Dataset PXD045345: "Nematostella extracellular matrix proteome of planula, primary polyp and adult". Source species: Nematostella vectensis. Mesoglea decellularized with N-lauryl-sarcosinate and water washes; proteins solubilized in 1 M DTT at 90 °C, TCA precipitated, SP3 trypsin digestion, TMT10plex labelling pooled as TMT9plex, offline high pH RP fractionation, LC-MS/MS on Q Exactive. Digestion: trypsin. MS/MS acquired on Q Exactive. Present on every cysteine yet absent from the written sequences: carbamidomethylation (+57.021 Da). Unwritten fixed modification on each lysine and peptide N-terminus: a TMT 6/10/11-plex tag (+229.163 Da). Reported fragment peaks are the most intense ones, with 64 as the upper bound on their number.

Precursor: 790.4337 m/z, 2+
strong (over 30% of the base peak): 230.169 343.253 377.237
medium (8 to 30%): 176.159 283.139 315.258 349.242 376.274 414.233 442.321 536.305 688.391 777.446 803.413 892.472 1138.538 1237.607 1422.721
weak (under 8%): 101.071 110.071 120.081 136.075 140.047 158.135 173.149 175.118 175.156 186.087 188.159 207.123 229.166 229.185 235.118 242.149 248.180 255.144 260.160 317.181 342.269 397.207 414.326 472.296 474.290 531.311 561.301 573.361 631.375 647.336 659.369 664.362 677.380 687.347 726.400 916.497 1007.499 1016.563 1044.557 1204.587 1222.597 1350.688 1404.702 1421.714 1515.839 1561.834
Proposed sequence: IVMDDLQCK
Conf.: almost certain, 99%
Other contenders: none found
PTMs: only the fixed ones | Elemental formula: C62[13C]8H120N14[15N]2O20S2 | Share of listed intensity explained: 51% | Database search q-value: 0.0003 | Organism: Nematostella vectensis | Neutral mass: 1578.853 Da
Matched peaks:
* 376.274 = y1
* 536.305 = y2
* 664.362 = y3
* 777.446 = y4
* 892.472 = y5
* 1007.499 = y6
* 1138.538 = y7
* 1237.607 = y8
* 343.253 = b1
* 442.321 = b2
* 573.361 = b3
* 688.391 = b4
* 803.413 = b5
* 916.497 = b6
* 1044.557 = b7
* 1204.587 = b8
* 647.336 = y3-17
* 315.258 = a1
* 414.326 = a2
* 1016.563 = a7
* 101.071 = imm Q
* 230.169 = whole tag